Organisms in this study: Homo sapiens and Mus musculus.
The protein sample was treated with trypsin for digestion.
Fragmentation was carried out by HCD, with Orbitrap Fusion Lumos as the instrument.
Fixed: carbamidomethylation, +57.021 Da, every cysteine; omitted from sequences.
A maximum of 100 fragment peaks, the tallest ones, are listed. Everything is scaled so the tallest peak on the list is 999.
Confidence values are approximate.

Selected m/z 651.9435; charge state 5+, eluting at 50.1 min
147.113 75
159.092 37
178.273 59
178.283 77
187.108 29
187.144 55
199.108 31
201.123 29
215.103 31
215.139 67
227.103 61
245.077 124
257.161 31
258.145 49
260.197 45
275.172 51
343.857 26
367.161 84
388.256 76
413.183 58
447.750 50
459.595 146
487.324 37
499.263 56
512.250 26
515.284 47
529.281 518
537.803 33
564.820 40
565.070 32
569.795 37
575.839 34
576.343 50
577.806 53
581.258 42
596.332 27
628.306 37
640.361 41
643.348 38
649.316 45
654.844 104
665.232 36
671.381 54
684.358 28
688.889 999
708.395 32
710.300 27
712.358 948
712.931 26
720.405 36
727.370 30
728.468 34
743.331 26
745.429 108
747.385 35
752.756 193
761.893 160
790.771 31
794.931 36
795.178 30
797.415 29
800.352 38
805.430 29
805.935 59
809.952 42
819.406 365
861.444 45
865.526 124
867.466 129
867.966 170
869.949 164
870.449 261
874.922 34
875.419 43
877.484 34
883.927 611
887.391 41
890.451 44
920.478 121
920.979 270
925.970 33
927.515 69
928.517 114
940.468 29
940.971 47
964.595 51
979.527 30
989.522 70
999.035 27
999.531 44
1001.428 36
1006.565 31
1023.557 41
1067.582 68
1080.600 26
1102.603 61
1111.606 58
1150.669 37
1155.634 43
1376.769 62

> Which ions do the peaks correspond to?
147.113 -> y_1 +K; 275.172 -> y_2 +Q; 388.256 -> y_3 +I; 487.324 -> y_4 +V; 728.468 -> y_6 +QL; 865.526 -> y_7 +H; 964.595 -> y_8 +V; 1150.669 -> y_9 +W; 575.839 -> y_9²⁺; 640.361 -> y_10²⁺ +E; 1376.769 -> y_11 +P; 688.889 -> y_11²⁺; 459.595 -> y_11³⁺; 745.429 -> y_12²⁺ +I; 809.952 -> y_13²⁺ +E; 867.466 -> y_14²⁺ +D; 447.750 -> b_8²⁺; 529.281 -> b_9²⁺ +Y; 577.806 -> b_10²⁺ +P; 654.844 -> b_12²⁺ +PG; 712.358 -> b_13²⁺ +D; 761.893 -> b_14²⁺ +V; 819.406 -> b_15²⁺ +D; 883.927 -> b_16²⁺ +E; 940.468 -> b_17²⁺ +I; 257.161 -> y_2-H2O; 258.145 -> y_2-NH3; 874.922 -> b_16-H2O²⁺; 875.419 -> b_16-NH3²⁺; 187.108 -> internal-DV-CO; 199.108 -> internal-PE-CO; 215.103 -> internal-DV; 227.103 -> internal-PE; 245.077 -> internal-DE; 367.161 -> internal-PPGD; 413.183 -> internal-PEW; 512.250 -> internal-PEWV; 581.258 -> internal-PPGDVD; 159.092 -> imm W; 867.966 -> y_14²⁺ isotope; 940.971 -> b_17²⁺ isotope

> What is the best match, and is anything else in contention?
1. RGPGQERLYPPGDVDEIPEWVHQLVIQK	0.99

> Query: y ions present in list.
y1, y2, y3, y4, y6, y7, y8, y9, y10, y11, y12, y13 and y14.